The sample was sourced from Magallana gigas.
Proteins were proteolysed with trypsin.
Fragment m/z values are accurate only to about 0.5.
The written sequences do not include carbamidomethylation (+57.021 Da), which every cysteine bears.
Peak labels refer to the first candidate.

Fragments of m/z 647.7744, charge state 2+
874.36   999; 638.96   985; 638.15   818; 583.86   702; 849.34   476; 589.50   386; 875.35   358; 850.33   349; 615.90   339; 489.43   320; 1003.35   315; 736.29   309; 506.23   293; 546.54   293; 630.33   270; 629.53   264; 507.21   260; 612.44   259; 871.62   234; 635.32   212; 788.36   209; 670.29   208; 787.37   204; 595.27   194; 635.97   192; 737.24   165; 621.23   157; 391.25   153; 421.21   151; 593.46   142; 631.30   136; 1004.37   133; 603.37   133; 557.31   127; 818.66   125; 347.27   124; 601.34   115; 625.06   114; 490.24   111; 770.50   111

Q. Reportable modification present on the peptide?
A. Yes, it carries oxidation on M6.

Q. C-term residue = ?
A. K = lysine.

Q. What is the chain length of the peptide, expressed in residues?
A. Its length is 11 residues.

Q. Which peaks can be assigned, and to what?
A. 347.27: y3 | 421.21: b4 | 507.21: y4 | 583.86: y9^2 | 612.44: y10^2 | 625.06: b6 | 638.96: prec-18^2 | 670.29: y5 | 788.36: b7 | 874.36: y7 | 875.35: y7 13C | 1003.35: y8 | 1004.37: y8 13C

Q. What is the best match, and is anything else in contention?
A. {"AGYEGM[+15.9949]YCTVK": "99%"}

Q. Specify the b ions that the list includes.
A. b4, b6 and b7.

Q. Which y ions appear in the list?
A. y3, y4, y5, y7, y8, y9 and y10.

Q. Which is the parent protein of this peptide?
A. Neurogenic locus Notch protein (CGI_10004834, K1S0U1), residues 860 to 870 (other genes whose proteins hold it: 6).